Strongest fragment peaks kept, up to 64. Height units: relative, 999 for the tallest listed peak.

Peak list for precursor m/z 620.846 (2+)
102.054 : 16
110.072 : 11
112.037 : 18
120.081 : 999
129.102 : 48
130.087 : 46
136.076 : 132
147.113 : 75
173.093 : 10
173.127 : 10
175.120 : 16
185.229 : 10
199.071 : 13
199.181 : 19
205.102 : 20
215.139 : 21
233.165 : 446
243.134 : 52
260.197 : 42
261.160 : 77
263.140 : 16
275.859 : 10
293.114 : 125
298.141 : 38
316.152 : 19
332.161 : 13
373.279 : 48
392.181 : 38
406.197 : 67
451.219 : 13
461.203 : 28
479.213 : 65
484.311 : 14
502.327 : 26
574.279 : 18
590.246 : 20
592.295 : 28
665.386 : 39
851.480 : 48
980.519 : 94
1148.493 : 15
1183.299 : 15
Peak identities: y1 +K 147.113, y2 +I 260.197, y3 +L 373.279, y4 +E 502.327, y5 +Y 665.386, y7 +SV 851.480, y8 +E 980.519, b2 +FL 261.160, y1-H2O 129.102, y1-NH3 130.087, y4-H2O 484.311, a2 233.165, LE-CO internal 215.139, LE internal 243.134, VY internal 263.140, YE internal 293.114, ESV-H2O internal 298.141, ESV internal 316.152, VYE internal 392.181, YEL internal 406.197, ESVY internal 479.213, imm(E) 102.054, imm(F) 120.081, imm(Y) 136.076
Suggested sequence: FLESVYELIK
Reliability: 99%
Molecular formula: C60H93N11O17; Calculated monoisotopic mass: 1239.6751 Da; Bonds covered: 7 of 9; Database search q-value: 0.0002; Observed mass: 1239.677 Da; Residues the ladder does not order: F1-L2, S4-V5

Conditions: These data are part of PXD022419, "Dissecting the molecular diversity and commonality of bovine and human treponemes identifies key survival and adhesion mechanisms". Sample details: organism: Treponema pedis; material: cell pellet. Enzyme: trypsin. Instrument = Q Exactive.